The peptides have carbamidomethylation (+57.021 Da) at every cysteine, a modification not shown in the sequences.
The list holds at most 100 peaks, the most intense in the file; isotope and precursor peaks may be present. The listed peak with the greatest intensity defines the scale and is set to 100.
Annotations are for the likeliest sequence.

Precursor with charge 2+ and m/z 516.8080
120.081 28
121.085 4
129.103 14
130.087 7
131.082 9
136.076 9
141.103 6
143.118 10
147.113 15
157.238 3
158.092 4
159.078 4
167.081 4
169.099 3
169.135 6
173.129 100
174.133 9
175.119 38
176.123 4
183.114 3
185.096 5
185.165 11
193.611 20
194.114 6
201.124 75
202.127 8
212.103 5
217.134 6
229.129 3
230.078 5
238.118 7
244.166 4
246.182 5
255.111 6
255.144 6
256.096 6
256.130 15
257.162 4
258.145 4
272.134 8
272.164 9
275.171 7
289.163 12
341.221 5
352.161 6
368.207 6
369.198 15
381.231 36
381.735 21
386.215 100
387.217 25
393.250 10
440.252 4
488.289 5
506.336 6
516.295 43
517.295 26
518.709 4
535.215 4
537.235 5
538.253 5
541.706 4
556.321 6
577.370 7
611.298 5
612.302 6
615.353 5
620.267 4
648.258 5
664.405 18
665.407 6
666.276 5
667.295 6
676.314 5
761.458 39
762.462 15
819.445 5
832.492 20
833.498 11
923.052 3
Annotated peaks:
a2	173.129
b2	201.124
y7	761.458
y7^2	381.231
immonium F	120.081
y7^2 13C	381.735
y8	832.492
y6	664.405
internal APS	256.130
y7 13C	762.462
y1	147.113
y1-H2O	129.103
y8 13C	833.498
y3	393.250
internal SA-CO	131.082
b3	272.164
a2 13C	174.133
b2 13C	202.127
y1-NH3	130.087
internal APS-H2O	238.118
y5	577.370
y6 13C	665.407
internal AP-CO	141.103
y4	506.336
y2	246.182
internal PSALFV	615.353
internal SA	159.078
immonium F 13C	121.085
a3	244.166
b2-H2O	183.114
internal AP	169.099
Call: SLAPSALFVK
Probability correct: 99%
Other candidates: none
Modified residues: none
Calculated mass: 1031.6015 Da
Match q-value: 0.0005
Neutral mass: 1031.601 Da

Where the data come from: The sample was digested using trypsin. The measurements were made on Q Exactive HF.